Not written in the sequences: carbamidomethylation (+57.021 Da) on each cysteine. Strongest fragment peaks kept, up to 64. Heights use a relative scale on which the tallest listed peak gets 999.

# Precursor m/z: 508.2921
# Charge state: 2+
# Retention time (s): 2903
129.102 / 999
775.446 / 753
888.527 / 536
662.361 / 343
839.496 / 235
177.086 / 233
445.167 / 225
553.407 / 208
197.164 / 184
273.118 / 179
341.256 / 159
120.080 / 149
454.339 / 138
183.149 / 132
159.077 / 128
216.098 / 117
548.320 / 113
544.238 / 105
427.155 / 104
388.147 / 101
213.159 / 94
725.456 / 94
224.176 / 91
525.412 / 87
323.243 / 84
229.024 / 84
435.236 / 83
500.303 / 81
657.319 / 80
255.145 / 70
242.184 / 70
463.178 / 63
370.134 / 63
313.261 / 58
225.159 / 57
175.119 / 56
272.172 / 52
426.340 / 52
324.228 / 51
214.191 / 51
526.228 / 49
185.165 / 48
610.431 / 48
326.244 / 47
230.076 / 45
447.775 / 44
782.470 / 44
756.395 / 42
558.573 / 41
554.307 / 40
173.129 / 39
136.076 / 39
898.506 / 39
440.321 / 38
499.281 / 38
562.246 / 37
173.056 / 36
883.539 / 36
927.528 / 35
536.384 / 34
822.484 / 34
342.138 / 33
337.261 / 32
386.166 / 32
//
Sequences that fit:
  KLVLVGDGGTG, very strong, 99%
PTMs: none; Theoretical neutral mass: 1014.5710 Da; Mass error: -1.3 ppm; Share of listed intensity explained: 40%; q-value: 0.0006; Protein match: GTP-binding nuclear protein Ran (RAN, P62826); Location: 12-22; Organism: Homo sapiens
Ion assignments:
ion	m/z
y2	177.09
y6	463.18
y7	562.25
b2	242.18
b3	341.26
b4	454.34
b5	553.41
b6	610.43
b7	725.46
b8	782.47
b9	839.50
y2-H2O	159.08
y3-H2O	216.10
y4-H2O	273.12
y5-H2O	388.15
y6-H2O	445.17
y7-H2O	544.24
y8-H2O	657.32
y9-H2O	756.40
b2-H2O	224.18
b2-NH3	225.16
b3-H2O	323.24
b3-NH3	324.23
b5-NH3	536.38
a2	214.19
a3	313.26
a4	426.34
a5	525.41
precursor-H2O^2	499.28
int(GDG)	230.08
int(LVL)	326.24
Probable co-eluting peptide: KLLNLYPR, charge 2, m/z 508.82; its peaks: y1 175.12, y2 272.17, y3 435.24, y4 548.32, y5 662.36, y6 775.45, y7 888.53

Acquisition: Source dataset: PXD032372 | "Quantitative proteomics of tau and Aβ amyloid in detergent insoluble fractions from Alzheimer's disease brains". The analysed material came from Homo sapiens. Experimental condition: material: frontal cortex; clinical group: Alzheimer's disease. Proteins were digested with Lys-N. Acquisition details: instrument Orbitrap Eclipse, fragmentation HCD.